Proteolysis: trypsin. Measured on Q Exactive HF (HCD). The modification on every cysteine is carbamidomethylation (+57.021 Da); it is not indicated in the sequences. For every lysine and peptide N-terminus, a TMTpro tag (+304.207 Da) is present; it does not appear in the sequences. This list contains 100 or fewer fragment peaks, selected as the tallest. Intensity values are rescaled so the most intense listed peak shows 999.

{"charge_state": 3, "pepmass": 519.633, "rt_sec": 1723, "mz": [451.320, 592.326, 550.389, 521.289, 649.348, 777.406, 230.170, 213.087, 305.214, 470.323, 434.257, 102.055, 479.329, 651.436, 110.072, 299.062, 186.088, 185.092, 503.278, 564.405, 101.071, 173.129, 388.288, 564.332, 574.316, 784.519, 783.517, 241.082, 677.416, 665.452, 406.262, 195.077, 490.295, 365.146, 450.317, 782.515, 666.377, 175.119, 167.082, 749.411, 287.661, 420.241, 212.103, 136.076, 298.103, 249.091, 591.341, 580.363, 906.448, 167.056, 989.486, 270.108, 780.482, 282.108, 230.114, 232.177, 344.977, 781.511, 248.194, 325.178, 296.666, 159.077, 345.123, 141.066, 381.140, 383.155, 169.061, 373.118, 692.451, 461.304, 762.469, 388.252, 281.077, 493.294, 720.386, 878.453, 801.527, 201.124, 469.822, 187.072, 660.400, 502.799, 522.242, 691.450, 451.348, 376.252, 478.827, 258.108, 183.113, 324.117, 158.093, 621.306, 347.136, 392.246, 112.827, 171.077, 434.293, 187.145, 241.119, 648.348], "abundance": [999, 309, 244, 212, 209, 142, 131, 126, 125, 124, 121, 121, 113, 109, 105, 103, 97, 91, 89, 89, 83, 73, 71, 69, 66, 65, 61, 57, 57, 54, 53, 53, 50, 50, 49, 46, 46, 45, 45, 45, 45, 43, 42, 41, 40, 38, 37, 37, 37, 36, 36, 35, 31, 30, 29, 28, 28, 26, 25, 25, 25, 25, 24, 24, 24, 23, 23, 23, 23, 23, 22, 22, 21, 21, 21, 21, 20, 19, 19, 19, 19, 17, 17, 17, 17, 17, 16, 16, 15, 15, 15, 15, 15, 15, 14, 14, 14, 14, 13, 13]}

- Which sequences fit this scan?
  ESAGQETVK - firm

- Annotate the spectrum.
  y1 (451.320); b3 (592.326); y2 (550.389); b2 (521.289); b4 (649.348); b5 (777.406); intact tag (305.214); b1 (434.257); E immonium (102.055); y3 (651.436); int GQ (186.088); b2-H2O (503.278); Q immonium (101.071); int TV-CO (173.129); a3 (564.332); b3-H2O (574.316); a1 (406.262); a5 (749.411); b6 (906.448); b7-H2O (989.486); y4 (780.482); int QE-CO (230.114); int SA (159.077); int SA-H2O (141.066); y4-H2O (762.469); a2 (493.294); a6 (878.453); int TV (201.124); int QE (258.108); int TV-H2O (183.113); int GQ-CO (158.093); y1-NH3 (434.293)